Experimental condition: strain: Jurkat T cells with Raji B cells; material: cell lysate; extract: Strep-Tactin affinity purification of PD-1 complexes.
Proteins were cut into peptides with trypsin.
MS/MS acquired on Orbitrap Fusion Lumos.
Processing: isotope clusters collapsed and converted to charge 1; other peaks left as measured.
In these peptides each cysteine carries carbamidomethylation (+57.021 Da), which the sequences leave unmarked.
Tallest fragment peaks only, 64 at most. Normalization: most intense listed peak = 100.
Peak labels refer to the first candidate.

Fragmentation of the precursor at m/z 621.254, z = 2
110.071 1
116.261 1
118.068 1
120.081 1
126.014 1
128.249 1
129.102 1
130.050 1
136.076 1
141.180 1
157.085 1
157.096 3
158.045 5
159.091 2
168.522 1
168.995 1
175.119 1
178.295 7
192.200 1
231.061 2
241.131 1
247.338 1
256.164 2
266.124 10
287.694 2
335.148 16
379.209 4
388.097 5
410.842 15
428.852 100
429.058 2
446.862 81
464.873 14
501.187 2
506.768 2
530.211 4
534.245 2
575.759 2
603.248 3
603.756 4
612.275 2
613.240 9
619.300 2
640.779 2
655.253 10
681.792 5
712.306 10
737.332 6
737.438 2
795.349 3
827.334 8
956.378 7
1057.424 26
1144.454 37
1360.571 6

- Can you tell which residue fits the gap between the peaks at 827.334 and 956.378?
  Subtraction gives 129.044, which matches the residue mass of glutamate (E) (129.043).

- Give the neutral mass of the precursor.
  M = (m/z − 1.00728) × 2 = 1240.493 Da.

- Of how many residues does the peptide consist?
  Length: 10 residues.

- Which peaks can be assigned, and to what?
  175.119: y1+ +R; 335.148: y2+ +C; 613.240: y4+ +YD; 712.306: y5+ +V; 827.334: y6+ +D; 956.378: y7+ +E; 1057.424: y8+ +T; 1144.454: y9+ +S; 530.211: b5+; 157.096: a2+; 136.076: immonium Y

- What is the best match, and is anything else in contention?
  PSTEDVYDCR
Assignment confidence: probable

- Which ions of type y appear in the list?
  y1, y2, y4, y5, y6, y7, y8 and y9.